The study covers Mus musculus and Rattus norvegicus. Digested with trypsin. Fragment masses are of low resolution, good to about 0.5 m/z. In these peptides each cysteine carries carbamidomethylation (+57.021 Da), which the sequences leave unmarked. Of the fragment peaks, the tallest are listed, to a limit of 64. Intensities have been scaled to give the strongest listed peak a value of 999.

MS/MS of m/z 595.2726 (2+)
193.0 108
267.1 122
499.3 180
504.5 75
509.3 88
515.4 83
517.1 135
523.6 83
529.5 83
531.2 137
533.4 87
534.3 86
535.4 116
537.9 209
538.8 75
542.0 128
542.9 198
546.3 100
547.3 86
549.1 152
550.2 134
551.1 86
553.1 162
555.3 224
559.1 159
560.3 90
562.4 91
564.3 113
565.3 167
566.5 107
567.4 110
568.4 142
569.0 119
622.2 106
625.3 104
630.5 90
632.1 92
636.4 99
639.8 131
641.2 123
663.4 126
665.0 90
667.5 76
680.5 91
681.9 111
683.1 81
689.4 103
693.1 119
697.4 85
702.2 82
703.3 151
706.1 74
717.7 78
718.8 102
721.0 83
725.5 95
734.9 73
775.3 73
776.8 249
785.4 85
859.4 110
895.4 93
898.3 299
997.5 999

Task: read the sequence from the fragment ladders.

The 2+ precursor ion, m/z 595.2726, has neutral mass 1188.531 Da.

Series: y; read from: C-terminus; start: water plus a proton (19.018):
y2 193.0: +174.0 = a mass that would fit S + S
y(n) 565.3: +372.3 = a mass that would fit W + W
y(n) 895.4: +330.1 = residues not identified by this step
Step from the last y ion to MH+: 294.1 = possibly F + F, or F + M(+15.99), or M + Y, or M(+15.99) + M(+15.99) (order not shown)

Take a proton (1.007) as the start and read the b series from the N-terminus:
b(n) 625.3: +624.3 = residues not identified by this step
b(n) 785.4: +160.1 = C(+57.02)
b(n) 898.3: +112.9 = L/I
b(n) 997.5: +99.2 = V
Step from the final b ion to the whole peptide (MH+ - H2O): 174.0 = a mass that would fit S + S

The steps fix [gap 294.1][gap 330.1]CLV[gap 174.0], where a mass stands for residues that they leave open. Read L as L or I.

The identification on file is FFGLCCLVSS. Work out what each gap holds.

- FF: calculated 294.137, observed 294.1
- GLC(+57.02): calculated 330.136, observed 330.1
- SS: calculated 174.064, observed 174.0
Total: 1188.531 Da calculated, 1188.531 Da from the precursor.

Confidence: confident, 99%
Peaks accounted for: 193.0 y2, 565.3 y5, 895.4 y8, 625.3 b5, 785.4 b6, 898.3 b7, 997.5 b8, 267.1 a2